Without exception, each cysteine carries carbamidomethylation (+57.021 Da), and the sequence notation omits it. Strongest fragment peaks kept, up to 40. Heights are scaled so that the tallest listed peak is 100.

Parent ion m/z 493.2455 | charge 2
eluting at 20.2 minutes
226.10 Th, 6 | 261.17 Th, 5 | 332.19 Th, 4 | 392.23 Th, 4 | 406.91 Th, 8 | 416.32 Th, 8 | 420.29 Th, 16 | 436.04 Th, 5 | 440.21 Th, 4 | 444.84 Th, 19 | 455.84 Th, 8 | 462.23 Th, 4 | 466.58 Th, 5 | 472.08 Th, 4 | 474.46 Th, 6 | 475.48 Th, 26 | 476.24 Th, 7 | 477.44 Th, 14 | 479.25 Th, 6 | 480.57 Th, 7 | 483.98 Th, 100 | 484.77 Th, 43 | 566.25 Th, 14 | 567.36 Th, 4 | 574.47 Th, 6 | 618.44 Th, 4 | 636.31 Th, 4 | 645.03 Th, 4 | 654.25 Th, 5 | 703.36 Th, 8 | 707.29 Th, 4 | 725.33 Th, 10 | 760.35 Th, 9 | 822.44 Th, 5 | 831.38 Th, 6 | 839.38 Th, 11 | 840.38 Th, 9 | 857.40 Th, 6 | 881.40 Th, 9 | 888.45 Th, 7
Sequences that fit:
* PGAGHSFANK | confident
Molecular formula: C43H64N14O13
Calculated monoisotopic mass: 984.4777 Da
Matched intensity: 60%
Residues whose order the peaks leave open: none
Annotated peaks:
b3	226.10
y2	261.17
y3	332.19
a5	392.23
y8 2+	416.32
b5 or b9 2+	420.29
y9 2+	444.84
y4-NH3	462.23
y4	479.25
prec-H2O 2+	483.98
y5	566.25
y5 M+1	567.36
b7-H2O	636.31
b7	654.25
y6	703.36
b8-H2O	707.29
b8	725.33
y7	760.35
b9-NH3	822.44
y8	831.38
b9	839.38
y9	888.45

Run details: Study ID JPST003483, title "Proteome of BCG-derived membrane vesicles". The sample comes from Mycobacterium tuberculosis variant bovis BCG. Peptides were produced with trypsin as the protease. Run on LTQ Orbitrap Velos Pro. Fragment tolerance: 0.5 m/z.